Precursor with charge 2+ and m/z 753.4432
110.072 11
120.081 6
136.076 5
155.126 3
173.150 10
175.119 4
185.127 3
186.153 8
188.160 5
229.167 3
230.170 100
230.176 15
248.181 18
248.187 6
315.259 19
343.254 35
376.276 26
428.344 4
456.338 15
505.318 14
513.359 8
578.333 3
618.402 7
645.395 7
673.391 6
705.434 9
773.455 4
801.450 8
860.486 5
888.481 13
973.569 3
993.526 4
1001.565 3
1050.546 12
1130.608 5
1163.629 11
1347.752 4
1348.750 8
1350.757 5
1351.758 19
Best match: [TMT6plex]-LLGC[Carbamidomethyl]QSIEK[TMT6plex] (0.99)
Mods: a TMT 6/10/11-plex tag on the N-terminus, carbamidomethylation on C4 and a TMT 6/10/11-plex tag on K9 | Precursor error: +2.0 ppm | Share of listed intensity explained: 70% | Backbone bonds with an ion: 8 of 8 | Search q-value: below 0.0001 | Order not shown by the fragments: none
Peak identities:
whole tag 230.170
a1 315.259
b1 343.254
y1 376.276
a2 428.344
b2 456.338
y2 505.318
b3 513.359
y3 618.402
a4 645.395
b4 673.391
y4 705.434
a5 773.455
b5 801.450
a6 860.486
b6 888.481
a7 973.569
y6 993.526
b7 1001.565
y7 1050.546
b8 1130.608
y8 1163.629

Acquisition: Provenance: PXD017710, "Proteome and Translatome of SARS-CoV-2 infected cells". Source organism: Homo sapiens. Sample details: run type: fraction series; material: cells; fraction: 6. Proteins were subjected to digestion with trypsin. Instrument used: Q Exactive HF. Fragmentation used: HCD.